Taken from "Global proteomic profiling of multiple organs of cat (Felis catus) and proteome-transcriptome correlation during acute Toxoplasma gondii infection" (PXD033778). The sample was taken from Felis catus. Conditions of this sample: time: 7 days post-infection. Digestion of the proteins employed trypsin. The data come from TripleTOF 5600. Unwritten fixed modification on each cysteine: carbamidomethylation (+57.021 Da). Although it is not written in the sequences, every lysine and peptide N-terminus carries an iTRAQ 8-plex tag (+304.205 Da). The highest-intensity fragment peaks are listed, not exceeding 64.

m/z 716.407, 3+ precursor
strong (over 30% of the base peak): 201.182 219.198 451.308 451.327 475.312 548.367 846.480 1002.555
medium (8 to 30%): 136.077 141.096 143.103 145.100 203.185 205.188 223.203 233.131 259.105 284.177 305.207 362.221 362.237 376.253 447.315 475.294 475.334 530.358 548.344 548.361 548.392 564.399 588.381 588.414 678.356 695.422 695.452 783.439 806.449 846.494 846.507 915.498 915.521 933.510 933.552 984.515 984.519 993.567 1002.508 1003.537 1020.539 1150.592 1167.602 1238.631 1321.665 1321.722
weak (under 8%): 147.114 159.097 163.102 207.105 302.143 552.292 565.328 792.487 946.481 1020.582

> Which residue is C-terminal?
Lysine, written K.

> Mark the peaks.
451.327 is y1 +K, 548.367 is y2 +P, 695.452 is y3 +F, 362.237 is b1 +G, 475.312 is b2 +L, 588.414 is b3 +L, 846.494 is b5 +EE, 933.510 is b6 +S, 1020.539 is b7 +S, 1167.602 is b8 +F, 530.358 is y2-H2O, 915.498 is b6-H2O, 1002.555 is b7-H2O, 447.315 is a2

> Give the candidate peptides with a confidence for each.
GLLEESSFATLFPK [0.99]

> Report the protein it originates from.
KRR1 small subunit processome component (KRR1, A0ABI7WUQ8), residues 53 to 66.

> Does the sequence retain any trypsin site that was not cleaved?
No missed cleavages.